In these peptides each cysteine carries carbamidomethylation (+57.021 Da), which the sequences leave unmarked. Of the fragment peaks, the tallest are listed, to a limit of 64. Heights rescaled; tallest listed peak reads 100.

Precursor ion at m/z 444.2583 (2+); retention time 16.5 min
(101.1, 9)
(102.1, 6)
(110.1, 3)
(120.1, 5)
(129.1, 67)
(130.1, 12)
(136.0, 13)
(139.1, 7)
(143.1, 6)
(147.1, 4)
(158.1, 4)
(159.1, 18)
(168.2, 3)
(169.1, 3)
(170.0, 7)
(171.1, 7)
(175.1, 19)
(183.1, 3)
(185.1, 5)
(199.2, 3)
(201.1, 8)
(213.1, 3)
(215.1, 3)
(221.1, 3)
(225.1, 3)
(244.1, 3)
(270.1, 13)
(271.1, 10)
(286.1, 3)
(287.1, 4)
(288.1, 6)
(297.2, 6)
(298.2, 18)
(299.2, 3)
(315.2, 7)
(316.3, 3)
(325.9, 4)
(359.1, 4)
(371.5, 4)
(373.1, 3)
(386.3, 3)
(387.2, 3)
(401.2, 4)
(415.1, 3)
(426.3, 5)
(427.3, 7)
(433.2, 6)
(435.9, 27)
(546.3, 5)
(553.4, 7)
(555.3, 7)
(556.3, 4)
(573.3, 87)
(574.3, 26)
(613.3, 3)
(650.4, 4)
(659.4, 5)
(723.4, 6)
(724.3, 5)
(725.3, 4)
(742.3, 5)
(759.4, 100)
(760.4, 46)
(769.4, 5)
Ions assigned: 175.1 y1 +R, 288.1 y2 +L, 387.2 y3 +V, 573.3 y5 +EG, 759.4 y6 +W, 315.2 b2 +KW, 158.1 y1-NH3, 270.1 y2-H2O, 555.3 y5-H2O, 297.2 b2-H2O, 298.2 b2-NH3, 101.1 a1, 159.1 Imm-W, 574.3 y5+i, 760.4 y6+i
ID: KWEGVLR (confidence 85%)
Modified residues: none
Formula: C41H66N12O10
Calculated mass: 886.5025 Da
Bond coverage: 5 of 6
Neutral mass: 886.502 Da

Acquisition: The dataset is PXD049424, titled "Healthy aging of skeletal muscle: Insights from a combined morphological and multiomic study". Sample origin: Homo sapiens. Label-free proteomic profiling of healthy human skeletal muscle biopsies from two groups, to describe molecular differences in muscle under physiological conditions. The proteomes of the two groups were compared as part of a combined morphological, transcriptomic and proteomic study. Conditions of this sample: material: skeletal muscle biopsy; clinical group: healthy (no neuromuscular disorder); extract: whole tissue protein lysate, tryptic digest. Protease: trypsin. Tandem mass spectra were obtained on Orbitrap Fusion Lumos by means of HCD fragmentation. MS2 resolution: low (0.5 m/z tolerance).